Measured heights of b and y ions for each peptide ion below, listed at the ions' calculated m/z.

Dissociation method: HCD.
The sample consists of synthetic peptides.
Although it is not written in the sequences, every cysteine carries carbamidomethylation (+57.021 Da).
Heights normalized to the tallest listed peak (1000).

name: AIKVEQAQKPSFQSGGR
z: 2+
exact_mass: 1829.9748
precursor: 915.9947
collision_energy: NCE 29
Mz: [175.119,313.223,376.194,412.292,541.334,645.831,669.393,710.352,738.353,740.430,759.887,823.934,835.406,868.489,963.501,996.584,1091.559,1162.596,1290.655,1419.698,1455.795,1518.766]
i: [60,40,80,260,100,40,110,40,40,90,210,300,1000,140,270,260,230,300,260,340,30,110]
ion: ["y1","b3","y4","b4","b5","y12 2+","b6","y13 2+","y7","b7","y14 2+","y15 2+","y8","b8","y9","b9","y10","y11","y12","y13","b13","y14"]

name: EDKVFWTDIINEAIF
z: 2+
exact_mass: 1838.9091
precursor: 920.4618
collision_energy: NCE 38
Mz: [166.086,245.077,279.170,373.172,472.240,511.235,567.777,619.309,745.862,805.388,906.436,1021.463,1134.547,1247.631,1361.674]
i: [595,107,488,571,1000,155,48,619,48,310,131,976,500,107,60]
ion: ["y1","b2","y2","b3","b4","b8 2+","b9 2+","b5","b12 2+","b6","b7","b8","b9","b10","b11"]

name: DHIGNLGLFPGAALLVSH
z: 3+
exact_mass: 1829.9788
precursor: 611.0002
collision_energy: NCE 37
Mz: [156.077,243.109,253.093,325.666,342.177,354.177,366.177,423.199,432.751,455.261,506.285,537.242,568.345,632.328,639.382,650.326,707.347,710.420,767.441,820.431,864.494,967.500,1011.562]
i: [590,560,420,40,290,50,340,80,620,300,30,300,180,50,120,200,1000,130,340,720,440,160,30]
ion: ["y1","y2","b2","b6 2+","y3","b7 2+","b3","b4","y9 2+","y4","y10 2+","b5","y5","b13 2+","y6","b6","b7","y7","y8","b8","y9","b9","y10"]

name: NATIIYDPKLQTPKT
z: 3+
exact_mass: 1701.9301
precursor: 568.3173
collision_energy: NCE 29
Mz: [120.066,186.087,248.160,287.135,345.213,400.219,408.253,446.261,456.779,513.303,514.293,574.320,595.824,652.366,687.404,708.909,759.432,794.951,815.499,912.551,1027.578,1190.642,1303.726]
i: [20,310,30,100,190,40,20,60,1000,20,70,40,270,490,90,250,360,50,30,230,80,110,40]
ion: ["y1","b2","y2","b3","y3","b4","y7 2+","y4","y8 2+","b5","y9 2+","y5","y10 2+","y11 2+","y6","y12 2+","y13 2+","y14 2+","y7","y8","y9","y10","y11"]

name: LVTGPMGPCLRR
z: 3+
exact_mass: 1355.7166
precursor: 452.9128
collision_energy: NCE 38
Mz: [175.119,213.160,351.197,379.708,445.228,493.755,522.266,572.789,622.324,701.388,889.449,1026.511]
i: [560,230,60,190,190,390,500,1000,120,50,40,30]
ion: ["y1","b2","y5 2+","y6 2+","y7 2+","y8 2+","y9 2+","y10 2+","y11 2+","y5","y7","b10"]

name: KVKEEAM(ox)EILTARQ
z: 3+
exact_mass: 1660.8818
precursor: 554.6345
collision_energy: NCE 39
Mz: [147.076,228.171,303.178,356.266,374.215,416.715,475.262,481.237,588.346,594.321,614.351,685.388,701.430,830.473,832.423,961.466]
i: [120,40,60,20,140,40,600,80,1000,20,50,70,190,150,40,70]
ion: ["y1","b2","y2","b3","y3","b7 2+","y4","b8 2+","y5","b10 2+","b5","b6","y6","y7","b7","b8"]

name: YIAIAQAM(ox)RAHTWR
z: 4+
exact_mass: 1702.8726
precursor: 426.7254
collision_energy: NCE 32
Mz: [175.119,277.155,348.192,361.198,413.725,415.209,452.903,462.246,487.243,522.761,586.791,599.305,622.309,670.342,678.851,714.370]
i: [234,149,64,43,43,64,43,85,43,192,255,43,1000,85,170,128]
ion: ["y1","b2","b3","y2","y6 2+","y10 3+","y11 3+","y3","y7 2+","y8 2+","y9 2+","y4","y10 2+","y5","y11 2+","y12 2+"]

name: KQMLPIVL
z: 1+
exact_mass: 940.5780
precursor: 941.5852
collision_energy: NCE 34
Mz: [231.170,257.161,388.201,441.307,501.285,554.391,598.338,711.422,810.491]
i: [170,180,250,430,1000,60,140,170,270]
ion: ["y2","b2","b3","y4","b4","y5","b5","b6","b7"]

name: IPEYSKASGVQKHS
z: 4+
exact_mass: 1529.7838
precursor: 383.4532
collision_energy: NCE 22
Mz: [243.109,440.890,467.237,473.241,514.778,596.309,660.831]
i: [20,20,90,1000,10,70,40]
ion: ["y2","y12 3+","b9 2+","y13 3+","y10 2+","y11 2+","y12 2+"]

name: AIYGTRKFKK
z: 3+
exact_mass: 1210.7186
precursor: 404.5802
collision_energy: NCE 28
Mz: [147.113,185.128,275.208,404.264,432.774,514.306,570.848,864.541]
i: [90,80,20,20,120,1000,100,20]
ion: ["y1","b2","y2","y6 2+","y7 2+","y8 2+","y9 2+","y7"]

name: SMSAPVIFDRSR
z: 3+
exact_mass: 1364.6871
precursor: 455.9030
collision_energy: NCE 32
Mz: [175.119,209.630,219.080,262.151,306.112,397.219,418.252,446.754,495.280,530.799,533.279,574.315,639.835,680.347,793.432,892.500,989.553]
i: [50,50,90,30,30,50,120,30,590,140,20,1000,40,30,40,20,10]
ion: ["y1","y3 2+","b2","y2","b3","y6 2+","y3","y7 2+","y8 2+","y9 2+","y4","y10 2+","y11 2+","y5","y6","y7","y8"]

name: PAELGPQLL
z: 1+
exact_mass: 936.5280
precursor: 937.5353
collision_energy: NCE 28
Mz: [132.102,169.097,298.140,373.245,411.224,468.245,470.297,527.319,565.298,640.403,693.357,769.445,806.441,840.483]
i: [20,50,290,40,250,250,1000,580,70,400,540,120,900,30]
ion: ["y1","b2","b3","y3","b4","b5","y4","y5","b6","y6","b7","y7","b8","y8"]

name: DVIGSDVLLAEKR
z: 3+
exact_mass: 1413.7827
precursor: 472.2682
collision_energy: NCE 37
Mz: [175.119,215.103,303.214,308.692,328.187,365.235,385.208,414.769,432.257,472.240,503.294,515.798,544.309,600.851,616.378,729.462,828.530,943.557,1030.589,1087.611]
i: [340,400,500,40,50,70,20,50,130,110,660,40,130,20,1000,960,220,120,80,250]
ion: ["y1","b2","y2","y5 2+","b3","y6 2+","b4","y7 2+","y3","b5","y4","y9 2+","y10 2+","y11 2+","y5","y6","y7","y8","y9","y10"]

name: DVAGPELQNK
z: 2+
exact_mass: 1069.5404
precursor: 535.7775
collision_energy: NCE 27
Mz: [147.113,215.103,261.156,286.140,343.161,364.701,389.214,393.211,428.730,502.298,631.341,682.341,728.394,785.415,856.452]
i: [30,640,70,180,90,530,70,170,310,100,50,20,460,720,1000]
ion: ["y1","b2","y2","b3","b4","y6 2+","y3","y7 2+","y8 2+","y4","y5","b7","y6","y7","y8"]